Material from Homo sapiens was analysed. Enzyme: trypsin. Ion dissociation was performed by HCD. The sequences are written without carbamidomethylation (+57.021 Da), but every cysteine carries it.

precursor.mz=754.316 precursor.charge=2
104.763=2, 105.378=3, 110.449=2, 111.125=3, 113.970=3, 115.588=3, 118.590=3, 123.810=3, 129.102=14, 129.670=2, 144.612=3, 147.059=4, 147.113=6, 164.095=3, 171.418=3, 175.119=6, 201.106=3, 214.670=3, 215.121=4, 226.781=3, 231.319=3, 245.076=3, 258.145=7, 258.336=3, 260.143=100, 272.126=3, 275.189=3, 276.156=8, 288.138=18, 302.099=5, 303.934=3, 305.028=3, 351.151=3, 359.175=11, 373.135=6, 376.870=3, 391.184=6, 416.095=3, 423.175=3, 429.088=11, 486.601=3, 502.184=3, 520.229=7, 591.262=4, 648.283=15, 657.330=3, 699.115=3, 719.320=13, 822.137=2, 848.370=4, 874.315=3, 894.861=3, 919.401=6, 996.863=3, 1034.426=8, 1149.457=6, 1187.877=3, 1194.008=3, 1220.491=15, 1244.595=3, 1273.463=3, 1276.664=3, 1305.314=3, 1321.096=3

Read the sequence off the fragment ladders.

For precursor m/z 754.316 and charge 2+: neutral mass 1506.617 Da.

y ladder as read from the C-terminus, with water plus a proton (19.018) as the base:
y1 147.113: +128.095 = K
y2 276.156: +129.043 = E
y3 391.184: +115.028 = D
y4 520.229: +129.045 = E
y5 591.262: +71.033 = A
y6 648.283: +57.021 = G
y7 719.320: +71.037 = A
y8 848.370: +129.050 = E
y9 919.401: +71.031 = A
y10 1034.426: +115.025 = D
y11 1149.457: +115.031 = D
y12 1220.491: +71.034 = A
Last y -> MH+ (whole peptide): 287.13 = a gap, perhaps M + R, or T + W

Reading the b ions from the N-terminus, with a proton (1.007) as the start:
b2 288.138: +287.131 = a gap, perhaps M + R, or T + W
b3 359.175: +71.037 = A

Sequence with mass gaps: [287.131]ADDAEAGAEDEK.

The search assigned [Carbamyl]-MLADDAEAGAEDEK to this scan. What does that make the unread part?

287.131: [Carbamyl]-ML, 287.130 by calculation
Whole peptide: calculated 1506.614 Da, measured 1506.617.

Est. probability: 0.99
Interpreted peaks: [(260.14, "a2"), (288.14, "b2"), (1220.49, "y12"), (648.28, "y6"), (129.10, "y1-H2O"), (719.32, "y7"), (359.18, "b3"), (276.16, "y2"), (1034.43, "y10"), (520.23, "y4"), (258.15, "y2-H2O"), (373.14, "int. ADDA"), (391.18, "y3"), (919.40, "y9"), (1149.46, "y11"), (147.11, "y1"), (302.10, "int. ADD"), (147.06, "a1"), (591.26, "y5"), (848.37, "y8"), (272.13, "int. AEA"), (245.08, "int. ED")]